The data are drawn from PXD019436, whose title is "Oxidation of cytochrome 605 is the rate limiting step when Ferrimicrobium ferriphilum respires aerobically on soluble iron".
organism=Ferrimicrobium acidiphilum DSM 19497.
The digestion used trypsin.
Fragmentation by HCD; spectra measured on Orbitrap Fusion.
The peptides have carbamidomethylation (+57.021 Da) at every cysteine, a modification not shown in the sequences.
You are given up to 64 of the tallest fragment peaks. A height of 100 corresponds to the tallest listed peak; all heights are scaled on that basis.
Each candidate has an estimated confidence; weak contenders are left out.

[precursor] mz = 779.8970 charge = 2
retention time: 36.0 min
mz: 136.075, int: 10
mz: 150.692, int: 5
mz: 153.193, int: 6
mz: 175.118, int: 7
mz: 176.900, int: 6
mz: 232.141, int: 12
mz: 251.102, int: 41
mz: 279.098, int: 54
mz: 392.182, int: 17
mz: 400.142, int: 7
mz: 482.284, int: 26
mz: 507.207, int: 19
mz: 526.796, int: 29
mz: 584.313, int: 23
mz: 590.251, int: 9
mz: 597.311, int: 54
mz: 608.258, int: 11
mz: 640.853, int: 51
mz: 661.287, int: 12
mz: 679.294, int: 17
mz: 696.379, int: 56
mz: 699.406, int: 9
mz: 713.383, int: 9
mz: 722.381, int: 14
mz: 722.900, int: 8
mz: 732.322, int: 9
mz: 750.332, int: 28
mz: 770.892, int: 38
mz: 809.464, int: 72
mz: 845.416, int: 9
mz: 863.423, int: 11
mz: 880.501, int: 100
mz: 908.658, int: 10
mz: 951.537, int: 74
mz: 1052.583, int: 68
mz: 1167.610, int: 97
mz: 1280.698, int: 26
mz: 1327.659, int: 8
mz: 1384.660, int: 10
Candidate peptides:
1. DYLDTAALVDHLGR - very high, 99%
Modifications: none; Chemical formula: C68H107N19O23; Error: +0.5 ppm; Share of listed intensity explained: 94%; Bonds covered: 12 of 13; Protein: Uncharacterized protein (FEAC_29840, A0A0D8FSS4); Observed mass: 1557.779 Da; Residues whose order the peaks leave open: H11-L12
Fragment assignments: 136.08 is imm(Y); 175.12 is y1; 232.14 is y2; 251.10 is a2; 279.10 is b2; 392.18 is b3; 482.28 is y4; 507.21 is b4; 526.80 is y10 2+; 584.31 is y11 2+; 590.25 is b5-H2O; 597.31 is y5; 608.26 is b5; 640.85 is y12 2+; 661.29 is b6-H2O; 679.29 is b6; 696.38 is y6; 713.38 is y13-H2O 2+; 722.38 is y13 2+; 732.32 is b7-H2O; 750.33 is b7; 770.89 is prec-H2O 2+; 809.46 is y7; 863.42 is b8; 880.50 is y8; 951.54 is y9; 1052.58 is y10; 1167.61 is y11; 1280.70 is y12; 1327.66 is b12